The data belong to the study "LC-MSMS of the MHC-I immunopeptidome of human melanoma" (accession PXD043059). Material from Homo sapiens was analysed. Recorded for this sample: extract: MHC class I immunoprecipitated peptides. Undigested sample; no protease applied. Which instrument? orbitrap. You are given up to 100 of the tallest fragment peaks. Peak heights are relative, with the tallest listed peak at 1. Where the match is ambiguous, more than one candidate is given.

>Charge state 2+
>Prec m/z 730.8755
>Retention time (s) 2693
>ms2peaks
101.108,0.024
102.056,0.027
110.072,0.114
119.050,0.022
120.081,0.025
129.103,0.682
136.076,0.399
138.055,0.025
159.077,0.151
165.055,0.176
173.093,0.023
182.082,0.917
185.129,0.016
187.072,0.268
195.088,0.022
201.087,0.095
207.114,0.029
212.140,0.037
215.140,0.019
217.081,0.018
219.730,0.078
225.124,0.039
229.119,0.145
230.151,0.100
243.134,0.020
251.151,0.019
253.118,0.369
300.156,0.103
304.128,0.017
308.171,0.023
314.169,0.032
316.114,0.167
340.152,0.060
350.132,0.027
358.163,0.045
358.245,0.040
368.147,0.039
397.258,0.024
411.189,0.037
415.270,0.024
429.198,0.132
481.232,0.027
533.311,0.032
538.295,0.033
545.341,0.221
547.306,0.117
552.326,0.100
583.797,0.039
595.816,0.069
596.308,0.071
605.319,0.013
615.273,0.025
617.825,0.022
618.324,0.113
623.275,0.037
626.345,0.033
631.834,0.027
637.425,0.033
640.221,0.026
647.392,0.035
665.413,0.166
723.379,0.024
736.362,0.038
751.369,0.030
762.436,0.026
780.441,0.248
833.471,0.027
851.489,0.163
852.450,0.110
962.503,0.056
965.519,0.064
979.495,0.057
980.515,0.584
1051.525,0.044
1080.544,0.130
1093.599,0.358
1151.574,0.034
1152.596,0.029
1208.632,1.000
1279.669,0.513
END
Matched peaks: 1208.632 (b11) | 182.082 (y1) | 980.515 (b9) | 1279.669 (b12) | 136.076 (imm. Y) | 253.118 (y2) | 1093.599 (b10) | 187.072 (int DA) | 780.441 (b7) | 316.114 (int DAE) | 665.413 (b6) | 851.489 (b8) | 159.077 (int DA-CO) | 229.119 (int LD) | 429.198 (int LDAE) | 547.306 (b10^2+) | 110.072 (imm. H) | 300.156 (int LDA) | 552.326 (b5) | 230.151 (b2) | 201.087 (int AE) | 596.308 (b11-NH3^2+) | 595.816 (b11-H2O^2+) | 340.152 (int ELD-H2O) | 962.503 (b9-H2O) | 358.163 (int ELD) | 358.245 (b3) | 368.147 (y3) | 225.124 (int EL-H2O) | 212.140 (b2-H2O) | 647.392 (b6-H2O) | 538.295 (b10-H2O^2+) | 833.471 (b8-H2O) | 350.132 (y3-H2O) | 481.232 (y4) | 102.056 (imm. E) | 631.834 (b12-NH3^2+) | 762.436 (b7-H2O) | 397.258 (b4-H2O) | 415.270 (b4) | 101.108 (a1) | 308.171 (int GHL) | 173.093 (int AE-CO) | 195.088 (int GH) | 243.134 (int EL) | 215.140 (int EL-CO) | 251.151 (int HL)
Interpretation: KTKGHLDAELDAY
Reliability: firm, 99%
Modified residues: none; Share of listed intensity explained: 75%; Organism: Homo sapiens; Residues the ladder does not order: K1-T2